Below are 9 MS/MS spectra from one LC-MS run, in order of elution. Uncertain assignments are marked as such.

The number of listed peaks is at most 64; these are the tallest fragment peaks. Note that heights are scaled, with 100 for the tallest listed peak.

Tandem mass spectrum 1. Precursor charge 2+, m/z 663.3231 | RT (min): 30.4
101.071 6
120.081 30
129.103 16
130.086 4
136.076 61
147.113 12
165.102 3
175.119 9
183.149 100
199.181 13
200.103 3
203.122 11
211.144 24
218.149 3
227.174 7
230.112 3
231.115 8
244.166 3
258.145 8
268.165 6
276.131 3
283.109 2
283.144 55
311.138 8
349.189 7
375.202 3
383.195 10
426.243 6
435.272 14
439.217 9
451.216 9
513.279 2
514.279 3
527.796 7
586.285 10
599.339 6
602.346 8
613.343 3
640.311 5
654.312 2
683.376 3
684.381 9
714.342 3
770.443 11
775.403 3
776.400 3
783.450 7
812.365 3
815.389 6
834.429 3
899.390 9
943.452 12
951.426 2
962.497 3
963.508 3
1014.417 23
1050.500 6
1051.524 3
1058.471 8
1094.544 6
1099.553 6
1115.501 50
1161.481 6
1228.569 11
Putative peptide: PIGDGATQFYEK (prob. 0.99)
Chemical formula: C60H88N14O20
Theoretical neutral mass: 1324.6299 Da
Explained intensity: 66%
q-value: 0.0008
Peak identities:
- 147.113: y_1
- 439.217: y_3
- 586.285: y_4
- 714.342: y_5
- 815.389: y_6
- 943.452: y_8
- 1058.471: y_9
- 1115.501: y_10
- 1228.569: y_11
- 211.144: b_2
- 268.165: b_3
- 383.195: b_4
- 1050.500: b_10
- 129.103: y_1-H2O
- 130.086: y_1-NH3
- 258.145: y_2-H2O
- 183.149: a_2
- 654.312: precursor-H2O++
- 230.112: int. TQ
- 276.131: int. QF
- 283.144: int. FY-CO
- 311.138: int. FY
- 101.071: Q immonium
- 120.081: F immonium
- 136.076: Y immonium

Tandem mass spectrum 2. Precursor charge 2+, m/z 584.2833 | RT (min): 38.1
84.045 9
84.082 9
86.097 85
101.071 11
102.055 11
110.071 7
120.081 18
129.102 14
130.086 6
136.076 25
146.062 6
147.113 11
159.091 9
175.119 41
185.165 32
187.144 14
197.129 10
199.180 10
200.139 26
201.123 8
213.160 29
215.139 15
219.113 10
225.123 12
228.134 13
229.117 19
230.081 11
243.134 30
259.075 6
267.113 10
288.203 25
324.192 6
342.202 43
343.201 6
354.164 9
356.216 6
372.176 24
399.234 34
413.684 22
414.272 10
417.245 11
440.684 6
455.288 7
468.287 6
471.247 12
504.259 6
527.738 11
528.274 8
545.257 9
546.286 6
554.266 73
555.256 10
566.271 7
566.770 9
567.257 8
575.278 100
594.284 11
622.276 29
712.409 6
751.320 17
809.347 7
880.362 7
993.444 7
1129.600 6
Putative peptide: IVELEEELR and a calcium ion in place of two protons (+37.947 Da), position not fixed by the fragments (prob. 0.90)
Peak identities:
- 175.119: y_1
- 288.203: y_2
- 417.245: y_3
- 546.286: y_4
- 413.684: y_6++
- 527.738: y_8++
- 213.160: b_2
- 342.202: b_3
- 455.288: b_4
- 622.276: b_5
- 751.320: b_6
- 880.362: b_7
- 993.444: b_8
- 399.234: y_3-H2O
- 528.274: y_4-H2O
- 324.192: b_3-H2O
- 185.165: a_2
- 594.284: a_5
- 575.278: precursor-H2O++
- 201.123: int. VE-CO
- 215.139: int. EL-CO
- 225.123: int. EL-H2O
- 229.117: int. VE
- 243.134: int. EL
- 354.164: int. EEL-H2O
- 372.176: int. EEL
- 84.045: E-H2O immonium
- 86.097: L/I immonium
- 102.055: E immonium

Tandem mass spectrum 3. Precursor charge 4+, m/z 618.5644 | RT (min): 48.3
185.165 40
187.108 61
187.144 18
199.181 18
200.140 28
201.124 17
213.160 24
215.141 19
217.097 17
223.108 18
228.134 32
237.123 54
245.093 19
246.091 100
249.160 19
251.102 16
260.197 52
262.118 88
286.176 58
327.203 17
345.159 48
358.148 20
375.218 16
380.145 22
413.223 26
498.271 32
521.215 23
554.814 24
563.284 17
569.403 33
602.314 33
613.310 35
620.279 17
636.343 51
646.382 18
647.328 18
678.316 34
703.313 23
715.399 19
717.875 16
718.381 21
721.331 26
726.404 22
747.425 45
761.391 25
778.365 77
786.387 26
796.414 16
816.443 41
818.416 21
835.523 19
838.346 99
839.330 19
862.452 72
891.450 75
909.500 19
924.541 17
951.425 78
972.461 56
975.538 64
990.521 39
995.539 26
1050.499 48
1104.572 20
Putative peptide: YGYHVTLNSYYIC(cam)HEPLVIK with an M+2 precursor (prob. 0.99)
Chemical formula: C116H169N27O31S
Theoretical neutral mass: 2468.2199 Da
Explained intensity: 18%
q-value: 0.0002
Peak identities:
- 260.197: y_2
- 569.403: y_5
- 995.539: y_8
- 498.271: y_8++
- 554.814: y_9++
- 636.343: y_10++
- 717.875: y_11++
- 761.391: y_12++
- 818.416: y_13++
- 521.215: b_4
- 620.279: b_5
- 721.331: b_6
- 703.313: b_6-H2O
- 718.381: y_11++ isotope

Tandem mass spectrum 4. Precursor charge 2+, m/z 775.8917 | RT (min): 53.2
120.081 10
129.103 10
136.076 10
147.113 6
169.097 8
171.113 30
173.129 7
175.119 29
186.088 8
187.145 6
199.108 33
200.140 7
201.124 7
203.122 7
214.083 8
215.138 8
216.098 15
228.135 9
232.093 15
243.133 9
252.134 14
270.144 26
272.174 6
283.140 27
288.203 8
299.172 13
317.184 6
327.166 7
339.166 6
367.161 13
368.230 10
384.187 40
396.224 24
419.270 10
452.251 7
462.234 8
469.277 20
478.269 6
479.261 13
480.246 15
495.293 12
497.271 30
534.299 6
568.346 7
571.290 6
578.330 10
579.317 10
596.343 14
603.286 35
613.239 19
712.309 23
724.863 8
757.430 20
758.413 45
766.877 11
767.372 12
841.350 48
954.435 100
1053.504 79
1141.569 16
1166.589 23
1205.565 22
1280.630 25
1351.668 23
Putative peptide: TPANLVIEVYC(cam)DR with an M+1 precursor (prob. 0.99)
Chemical formula: C67H108N18O22S
Theoretical neutral mass: 1548.7606 Da
Explained intensity: 72%
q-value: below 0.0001
Peak identities:
- 175.119: y_1
- 613.239: y_4
- 712.309: y_5
- 841.350: y_6
- 954.435: y_7
- 1053.504: y_8
- 1166.589: y_9
- 1280.630: y_10
- 1351.668: y_11
- 724.863: y_12++
- 199.108: b_2
- 270.144: b_3
- 384.187: b_4
- 497.271: b_5
- 596.343: b_6
- 252.134: b_3-H2O
- 367.161: b_4-NH3
- 479.261: b_5-H2O
- 480.246: b_5-NH3
- 578.330: b_6-H2O
- 579.317: b_6-NH3
- 171.113: a_2
- 469.277: a_5
- 568.346: a_6
- 766.877: precursor-NH3++
- 169.097: int. PA
- 186.088: int. AN
- 200.140: int. NL-CO
- 215.138: int. IE-CO
- 228.135: int. NL
- 243.133: int. IE
- 283.140: int. PAN
- 299.172: int. ANL
- 396.224: int. PANL
- 495.293: int. PANLV
- 136.076: Y immonium
- 767.372: precursor-NH3++ isotope

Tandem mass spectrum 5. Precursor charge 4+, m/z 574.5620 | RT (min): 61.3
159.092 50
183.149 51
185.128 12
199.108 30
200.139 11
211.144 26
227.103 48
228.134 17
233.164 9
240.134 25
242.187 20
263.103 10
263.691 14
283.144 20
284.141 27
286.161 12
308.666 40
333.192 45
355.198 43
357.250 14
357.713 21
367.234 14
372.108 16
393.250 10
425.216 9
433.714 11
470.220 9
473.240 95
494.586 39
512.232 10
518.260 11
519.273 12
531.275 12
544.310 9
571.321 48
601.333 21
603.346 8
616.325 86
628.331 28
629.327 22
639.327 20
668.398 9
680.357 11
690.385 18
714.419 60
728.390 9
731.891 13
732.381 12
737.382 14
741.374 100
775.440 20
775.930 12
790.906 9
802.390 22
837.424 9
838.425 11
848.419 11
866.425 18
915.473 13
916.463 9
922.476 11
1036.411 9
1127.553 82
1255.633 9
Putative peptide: IKPIFDVPEKPDLGEPWWK with an M+1 precursor (prob. 0.99)
Chemical formula: C112H164N24O28
Theoretical neutral mass: 2293.2147 Da
Explained intensity: 68%
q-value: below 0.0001
Peak identities:
- 333.192: y_2
- 519.273: y_3
- 616.325: y_4
- 308.666: y_4++
- 802.390: y_6
- 915.473: y_7
- 1127.553: y_9
- 628.331: y_10++
- 741.374: y_12++
- 494.586: y_12+++
- 790.906: y_13++
- 848.419: y_14++
- 242.187: b_2
- 714.419: b_6
- 357.713: b_6++
- 690.385: b_12++
- 775.440: b_14++
- 183.149: int. PI-CO
- 199.108: int. PE-CO
- 211.144: int. PI
- 227.103: int. PE
- 263.103: int. FD
- 284.141: int. PW
- 355.198: int. PEK
- 470.220: int. PWW
- 473.240: int. PIFD
- 512.232: int. PDLGE
- 680.357: int. PEKPDL
- 159.092: W immonium

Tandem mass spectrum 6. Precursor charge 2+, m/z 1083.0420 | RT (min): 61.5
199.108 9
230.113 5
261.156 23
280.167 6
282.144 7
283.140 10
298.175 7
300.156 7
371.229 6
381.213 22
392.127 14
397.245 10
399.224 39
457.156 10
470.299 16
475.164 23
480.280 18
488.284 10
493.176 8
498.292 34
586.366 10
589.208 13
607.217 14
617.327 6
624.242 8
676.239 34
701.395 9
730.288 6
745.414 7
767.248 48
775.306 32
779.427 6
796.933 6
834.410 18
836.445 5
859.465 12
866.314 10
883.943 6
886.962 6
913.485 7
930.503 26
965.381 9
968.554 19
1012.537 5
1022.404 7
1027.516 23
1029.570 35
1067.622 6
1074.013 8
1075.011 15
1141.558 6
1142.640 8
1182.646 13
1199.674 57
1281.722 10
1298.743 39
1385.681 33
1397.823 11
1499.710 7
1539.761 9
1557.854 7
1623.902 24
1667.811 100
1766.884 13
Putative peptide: TPTVVPANPFNPNDDAQVLR (prob. 0.90)
Chemical formula: C95H149N27O31
Theoretical neutral mass: 2164.0913 Da
Explained intensity: 41%
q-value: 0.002
Peak identities:
- 586.366: y_5
- 701.395: y_6
- 1027.516: y_9
- 1141.558: y_10
- 1385.681: y_12
- 1499.710: y_13
- 1667.811: y_15
- 834.410: y_15++
- 1766.884: y_16
- 883.943: y_16++
- 199.108: b_2
- 300.156: b_3
- 399.224: b_4
- 498.292: b_5
- 282.144: b_3-H2O
- 381.213: b_4-H2O
- 480.280: b_5-H2O
- 859.465: b_9-H2O
- 371.229: a_4
- 470.299: a_5
- 280.167: int. PTV-H2O
- 283.140: int. PAN
- 298.175: int. PTV
- 397.245: int. PTVV

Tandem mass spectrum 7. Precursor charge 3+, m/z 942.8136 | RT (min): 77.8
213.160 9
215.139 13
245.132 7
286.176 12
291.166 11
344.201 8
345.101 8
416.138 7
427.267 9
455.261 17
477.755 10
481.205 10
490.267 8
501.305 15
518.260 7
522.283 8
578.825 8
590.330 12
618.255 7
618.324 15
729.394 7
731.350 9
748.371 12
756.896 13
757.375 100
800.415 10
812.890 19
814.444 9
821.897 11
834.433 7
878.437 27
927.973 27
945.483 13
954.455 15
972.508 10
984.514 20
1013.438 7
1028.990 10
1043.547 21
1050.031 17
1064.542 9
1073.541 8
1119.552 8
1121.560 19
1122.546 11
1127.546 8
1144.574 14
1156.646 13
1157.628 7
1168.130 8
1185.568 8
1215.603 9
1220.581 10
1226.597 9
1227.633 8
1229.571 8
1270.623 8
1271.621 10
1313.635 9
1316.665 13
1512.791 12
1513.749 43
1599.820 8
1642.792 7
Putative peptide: VKFDVFEDFVSPVTAAQTLLHSSC(cam)K with an M+1 precursor (prob. 0.99)
Chemical formula: C128H197N31O39S
Theoretical neutral mass: 2824.4106 Da
Explained intensity: 21%
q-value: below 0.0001
Peak identities:
- 481.205: y_4
- 618.255: y_5
- 731.350: y_6
- 945.483: y_8
- 1073.541: y_9
- 1144.574: y_10
- 1215.603: y_11
- 1316.665: y_12
- 1512.791: y_14
- 756.896: y_14++
- 1599.820: y_15
- 800.415: y_15++
- 490.267: b_4
- 1127.546: b_9
- 1226.597: b_10
- 1313.635: b_11
- 748.371: y_14-NH3++

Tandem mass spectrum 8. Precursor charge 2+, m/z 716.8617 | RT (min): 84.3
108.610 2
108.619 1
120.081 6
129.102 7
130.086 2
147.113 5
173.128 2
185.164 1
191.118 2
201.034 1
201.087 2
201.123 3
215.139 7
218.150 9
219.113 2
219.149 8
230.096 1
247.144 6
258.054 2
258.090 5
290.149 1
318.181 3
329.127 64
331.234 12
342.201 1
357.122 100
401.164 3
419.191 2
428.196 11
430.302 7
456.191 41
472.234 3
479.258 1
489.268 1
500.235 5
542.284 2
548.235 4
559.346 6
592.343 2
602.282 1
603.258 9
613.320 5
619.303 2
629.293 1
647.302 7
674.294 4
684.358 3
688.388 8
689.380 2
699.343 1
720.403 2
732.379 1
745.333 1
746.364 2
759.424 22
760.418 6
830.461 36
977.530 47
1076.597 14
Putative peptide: C(pyrocam)GGVVFAAEEVLAK (prob. 0.75) or anything else (prob. 0.25)
Peak identities:
- 147.113: y_1
- 218.150: y_2
- 331.234: y_3
- 430.302: y_4
- 559.346: y_5
- 688.388: y_6
- 759.424: y_7
- 830.461: y_8
- 977.530: y_9
- 489.268: y_9++
- 1076.597: y_10
- 201.034: b_2
- 258.054: b_3
- 357.122: b_4
- 456.191: b_5
- 603.258: b_6
- 674.294: b_7
- 745.333: b_8
- 129.102: y_1-H2O
- 130.086: y_1-NH3
- 201.123: y_2-NH3
- 329.127: a_4
- 428.196: a_5
- 191.118: int. FA-CO
- 201.087: int. AE
- 219.113: int. FA
- 219.149: int. VF-CO
- 247.144: int. VF
- 290.149: int. FAA
- 318.181: int. VFA
- 342.201: int. EVL
- 401.164: int. AAEE
- 419.191: int. FAAE
- 120.081: F immonium

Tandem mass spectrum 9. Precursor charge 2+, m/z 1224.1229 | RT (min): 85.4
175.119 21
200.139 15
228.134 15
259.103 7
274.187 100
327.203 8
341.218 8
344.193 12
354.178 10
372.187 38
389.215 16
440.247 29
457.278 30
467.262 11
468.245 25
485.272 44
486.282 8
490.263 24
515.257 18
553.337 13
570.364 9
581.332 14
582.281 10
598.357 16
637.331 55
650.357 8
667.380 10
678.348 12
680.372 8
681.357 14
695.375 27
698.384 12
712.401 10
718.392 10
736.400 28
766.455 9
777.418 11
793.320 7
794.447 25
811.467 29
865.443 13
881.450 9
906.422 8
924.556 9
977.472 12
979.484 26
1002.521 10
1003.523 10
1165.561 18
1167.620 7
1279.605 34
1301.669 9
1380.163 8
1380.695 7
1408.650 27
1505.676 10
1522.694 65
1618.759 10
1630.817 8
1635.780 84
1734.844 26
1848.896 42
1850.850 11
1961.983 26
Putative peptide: LGSNILNVLNENWNEVFTDVR with an M+1 precursor (prob. 0.99)
Chemical formula: C108H168N30O35
Theoretical neutral mass: 2445.2288 Da
Explained intensity: 79%
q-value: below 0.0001
Peak identities:
- 175.119: y_1
- 274.187: y_2
- 389.215: y_3
- 490.263: y_4
- 637.331: y_5
- 736.400: y_6
- 865.443: y_7
- 979.484: y_8
- 1165.561: y_9
- 1279.605: y_10
- 1408.650: y_11
- 1522.694: y_12
- 1635.780: y_13
- 1734.844: y_14
- 1848.896: y_15
- 1961.983: y_16
- 372.187: b_4
- 485.272: b_5
- 598.357: b_6
- 712.401: b_7
- 811.467: b_8
- 924.556: b_9
- 718.392: y_6-H2O
- 1505.676: y_12-NH3
- 1618.759: y_13-NH3
- 354.178: b_4-H2O
- 467.262: b_5-H2O
- 468.245: b_5-NH3
- 581.332: b_6-NH3
- 695.375: b_7-NH3
- 794.447: b_8-NH3
- 344.193: a_4
- 457.278: a_5
- 570.364: a_6
- 200.139: int. NI-CO
- 228.134: int. NI
- 259.103: int. GSN
- 327.203: int. LNV
- 341.218: int. NIL

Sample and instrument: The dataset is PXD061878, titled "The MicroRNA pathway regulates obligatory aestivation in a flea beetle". Material from Psylliodes chrysocephalus was analysed. Conditions of this sample: material: whole body, adult females (pool of 4). The enzyme used for digestion was trypsin. Instrument = Q Exactive; fragmentation = HCD.